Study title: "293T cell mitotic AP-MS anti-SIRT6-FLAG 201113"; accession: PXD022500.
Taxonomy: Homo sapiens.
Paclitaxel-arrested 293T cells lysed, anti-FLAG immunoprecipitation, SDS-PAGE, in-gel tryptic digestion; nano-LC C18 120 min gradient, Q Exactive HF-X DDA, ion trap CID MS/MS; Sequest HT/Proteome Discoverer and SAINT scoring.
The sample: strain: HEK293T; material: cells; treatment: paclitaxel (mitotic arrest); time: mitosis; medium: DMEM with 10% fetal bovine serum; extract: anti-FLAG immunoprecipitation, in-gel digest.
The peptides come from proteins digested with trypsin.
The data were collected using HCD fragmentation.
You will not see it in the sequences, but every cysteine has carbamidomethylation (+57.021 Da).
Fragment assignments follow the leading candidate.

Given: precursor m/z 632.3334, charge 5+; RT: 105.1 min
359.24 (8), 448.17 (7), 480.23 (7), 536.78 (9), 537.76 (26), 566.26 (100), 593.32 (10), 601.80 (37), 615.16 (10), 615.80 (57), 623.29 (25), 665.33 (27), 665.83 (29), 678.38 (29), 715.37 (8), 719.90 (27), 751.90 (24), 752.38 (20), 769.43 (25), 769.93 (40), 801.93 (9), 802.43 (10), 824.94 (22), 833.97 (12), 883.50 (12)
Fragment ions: {"y9^2": 536.78, "y10^2": 593.32, "y12^2": 678.38, "y13^2": 751.90, "b9^2": 480.23, "b10^2": 537.76, "b11^2": 566.26, "b12^2": 615.80, "b13^2": 665.33, "y13-CH4SO^2": 719.90, "b13^2 iso1": 665.83}
Candidates, best first:
1) HVDAHATLNDGVVVQVM(+15.99)GLLSNNNQALRR (probable, 90%)
Formula: C132H221N45O43S
Mass error: +3.0 ppm
Explained intensity: 58%
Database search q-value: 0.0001
Protein: Ras GTPase-activating protein-binding protein 1 (G3BP1, Q13283)
Taxon: Homo sapiens
Order not shown by the fragments: H1-N9, V14-V16, G18-L19, S21-R29